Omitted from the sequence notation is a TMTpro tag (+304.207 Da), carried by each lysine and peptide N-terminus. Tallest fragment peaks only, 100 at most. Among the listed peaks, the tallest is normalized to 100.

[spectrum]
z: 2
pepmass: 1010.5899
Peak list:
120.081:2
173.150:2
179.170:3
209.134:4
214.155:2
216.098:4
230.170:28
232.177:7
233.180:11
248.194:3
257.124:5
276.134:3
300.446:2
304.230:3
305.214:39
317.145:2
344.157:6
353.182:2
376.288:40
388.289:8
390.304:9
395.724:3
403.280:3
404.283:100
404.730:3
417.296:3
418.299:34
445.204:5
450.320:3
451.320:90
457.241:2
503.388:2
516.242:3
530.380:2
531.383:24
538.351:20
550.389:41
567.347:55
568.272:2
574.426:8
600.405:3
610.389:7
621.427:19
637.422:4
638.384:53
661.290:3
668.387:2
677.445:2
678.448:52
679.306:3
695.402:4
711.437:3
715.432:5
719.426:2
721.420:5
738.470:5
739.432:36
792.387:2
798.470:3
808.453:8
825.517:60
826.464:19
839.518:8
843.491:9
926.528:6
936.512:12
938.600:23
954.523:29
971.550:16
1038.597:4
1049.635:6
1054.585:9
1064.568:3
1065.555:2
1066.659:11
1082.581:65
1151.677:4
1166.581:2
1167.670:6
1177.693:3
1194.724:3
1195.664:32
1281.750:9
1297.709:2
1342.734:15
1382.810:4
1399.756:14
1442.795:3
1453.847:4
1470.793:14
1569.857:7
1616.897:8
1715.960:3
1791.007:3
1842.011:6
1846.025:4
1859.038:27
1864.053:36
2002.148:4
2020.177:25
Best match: VYATSQQIFGAVK
Est. probability: 0.99
Chemical formula: C81[13C]14H152N18[15N]4O25; Calculated monoisotopic mass: 2019.1650 Da; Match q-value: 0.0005; From protein: MICOS complex subunit MIC27 (APOOL, Q6UXV4); Order not fixed by the main ion series: none
Fragment matches:
451.320	y1 +K
550.389	y2 +V
621.427	y3 +A
678.448	y4 +G
825.517	y5 +F
938.600	y6 +I
1066.659	y7 +Q
1194.724	y8 +Q
1281.750	y9 +S
1382.810	y10 +T
1453.847	y11 +A
1616.897	y12 +Y
404.283	b1 +V
567.347	b2 +Y
638.384	b3 +A
739.432	b4 +T
826.464	b5 +S
954.523	b6 +Q
1082.581	b7 +Q
1195.664	b8 +I
1342.734	b9 +F
1399.756	b10 +G
1470.793	b11 +A
1569.857	b12 +V
1049.635	y7-NH3
1177.693	y8-NH3
721.420	b4-H2O
808.453	b5-H2O
936.512	b6-H2O
1064.568	b7-H2O
1065.555	b7-NH3
376.288	a1
610.389	a3
711.437	a4
798.470	a5
926.528	a6
1054.585	a7
1167.670	a8
1442.795	a11
2020.177	precursor
216.098	internal SQ
257.124	internal QQ
276.134	internal FGA
317.145	internal TSQ
344.157	internal SQQ
445.204	internal TSQQ
457.241	internal SQQI
120.081	imm. F
305.214	whole tag

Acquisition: Sample origin: Homo sapiens. The study seeks molecular signatures of myocardial recovery (reverse remodeling) after left ventricular assist device support in heart failure. Paired pre- and post-LVAD myocardial samples from responders and non-responders, plus non-failing control hearts, were profiled by RNA-seq and TMT proteomics and phosphoproteomics, with follow-up in rodent cardiomyocytes and engineered heart tissues. Protease for the digest: trypsin. Data were collected on Q Exactive HF-X. The peak lists were processed by MaxQuant, which moves fragments of known charge to their 1+ m/z.